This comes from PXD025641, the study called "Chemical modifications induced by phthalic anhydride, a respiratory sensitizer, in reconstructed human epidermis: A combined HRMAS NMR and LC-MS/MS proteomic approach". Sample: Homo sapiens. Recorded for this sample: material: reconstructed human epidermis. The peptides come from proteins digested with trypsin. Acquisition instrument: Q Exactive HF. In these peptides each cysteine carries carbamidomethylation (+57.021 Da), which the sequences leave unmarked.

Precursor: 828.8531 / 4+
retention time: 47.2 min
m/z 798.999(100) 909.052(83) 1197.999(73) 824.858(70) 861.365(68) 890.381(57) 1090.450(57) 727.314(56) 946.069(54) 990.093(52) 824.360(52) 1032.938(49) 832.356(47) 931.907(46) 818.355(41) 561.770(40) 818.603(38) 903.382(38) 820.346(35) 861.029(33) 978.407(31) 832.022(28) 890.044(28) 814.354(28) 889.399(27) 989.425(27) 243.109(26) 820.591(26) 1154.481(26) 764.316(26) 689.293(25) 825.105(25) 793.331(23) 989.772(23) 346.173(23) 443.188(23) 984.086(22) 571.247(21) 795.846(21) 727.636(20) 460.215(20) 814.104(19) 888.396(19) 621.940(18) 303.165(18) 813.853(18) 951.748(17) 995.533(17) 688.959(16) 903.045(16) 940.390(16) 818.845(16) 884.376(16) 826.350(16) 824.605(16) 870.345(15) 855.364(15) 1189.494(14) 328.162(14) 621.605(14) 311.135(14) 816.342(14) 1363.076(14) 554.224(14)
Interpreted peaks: y10++ at 561.770 | y13++ +SED at 727.314 | y14++ +H at 795.846 | y15++ +G at 824.360 | y16++ +Q at 888.396 | y17++ +S at 931.907 | y17+++ at 621.605 | y18++ +D at 989.425 | y19++ +S at 1032.938 | y19+++ at 688.959 | y20++ +D at 1090.450 | y21++ +Q at 1154.481 | y22++ +S at 1197.999 | y22+++ at 798.999 | y23+++ +V at 832.022 | y24+++ +S at 861.029 | y25+++ +S at 890.044 | y26++ +G at 1363.076 | y26+++ at 909.052 | y27+++ +Q at 951.748 | b3 +TSR[Deamidated] at 346.173 | b4 +N at 460.215 | b26+++ at 946.069 | y22-NH3++ at 1189.494 | b3-H2O at 328.162 | b4-NH3 at 443.188 | b5-NH3 at 571.247 | precursor-NH3++++ at 824.605 | internal NQ at 243.109 | y17+++ isotope at 621.940 | y19+++ isotope at 689.293 | y15++ isotope at 824.858 | y23+++ isotope at 832.356 | y24+++ isotope at 861.365 | y25+++ isotope at 890.381
Matches:
#1 TSR[Deamidated]NQGSSVSQDSDSQGHSEDSERWSGSASR - 0.90
Modifications: citrullination on R3
Molecular formula: C127H198N46O59
Precursor error: -2.2 ppm
Intensity explained: 66%
Cleavages seen: 18 of 30
Protein: Filaggrin (FLG, P20930)